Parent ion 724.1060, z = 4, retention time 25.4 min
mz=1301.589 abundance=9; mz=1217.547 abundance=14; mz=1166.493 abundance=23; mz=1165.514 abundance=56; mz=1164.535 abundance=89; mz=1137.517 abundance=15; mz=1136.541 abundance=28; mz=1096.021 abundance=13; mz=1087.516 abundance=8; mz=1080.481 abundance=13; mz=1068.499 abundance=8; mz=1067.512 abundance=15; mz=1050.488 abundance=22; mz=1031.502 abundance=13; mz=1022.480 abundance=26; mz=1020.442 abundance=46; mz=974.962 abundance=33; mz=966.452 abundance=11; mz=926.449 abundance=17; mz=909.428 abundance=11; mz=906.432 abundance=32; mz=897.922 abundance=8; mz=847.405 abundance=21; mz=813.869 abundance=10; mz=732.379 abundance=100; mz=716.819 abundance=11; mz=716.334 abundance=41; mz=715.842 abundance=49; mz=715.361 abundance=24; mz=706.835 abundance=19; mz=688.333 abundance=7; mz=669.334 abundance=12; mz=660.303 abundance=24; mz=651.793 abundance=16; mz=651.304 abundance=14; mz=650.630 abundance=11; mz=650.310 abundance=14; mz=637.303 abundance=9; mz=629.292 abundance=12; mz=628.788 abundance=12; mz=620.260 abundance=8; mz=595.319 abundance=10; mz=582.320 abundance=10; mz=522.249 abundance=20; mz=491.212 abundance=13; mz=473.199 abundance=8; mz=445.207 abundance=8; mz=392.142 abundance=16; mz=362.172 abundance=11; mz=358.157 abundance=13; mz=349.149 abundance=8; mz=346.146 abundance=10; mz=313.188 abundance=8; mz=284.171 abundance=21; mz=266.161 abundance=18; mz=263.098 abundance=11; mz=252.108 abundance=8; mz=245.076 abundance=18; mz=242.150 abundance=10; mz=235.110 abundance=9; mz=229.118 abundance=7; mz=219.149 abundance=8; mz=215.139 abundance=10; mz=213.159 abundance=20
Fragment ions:
  213.16 b2
  362.17 internal DFV
  491.21 internal EDFV
  595.32 y5
  650.31 y16^3
  732.38 y6
  813.87 y13^2
  847.41 y7
  897.92 y15-NH3^2
  906.43 y15^2
  966.45 y16-NH3^2
  974.96 y16^2
  1031.50 y17^2
  1087.52 y18-NH3^2
  1096.02 y18^2
  1136.54 y19-H2O^2
ID: VLEDFVEIHGKHNERQDDHGYISR (prob. 0.90)
PTMs: none
Elemental formula: C125H189N39O41
Theoretical neutral mass: 2892.3903 Da
Explained intensity: 29%
Cleavages seen: 9 of 23
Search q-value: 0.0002
Protein match: Alpha-crystallin A chain (Cryaa, P24622)
Protein positions: 112-135
Measured neutral mass: 2892.395 Da
Residues whose order the peaks leave open: V1-L2, E3-V6, G10-K11, H12-D17, G20-R24

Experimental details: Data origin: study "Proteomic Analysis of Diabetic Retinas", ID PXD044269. Sample source (organism): Mus musculus. The sample: strain: C57BL/6J; material: retina; extract: global proteome (no glycan enrichment). Digestion protease: trypsin. Precursors were fragmented using HCD; instrument: LTQ Orbitrap Velos.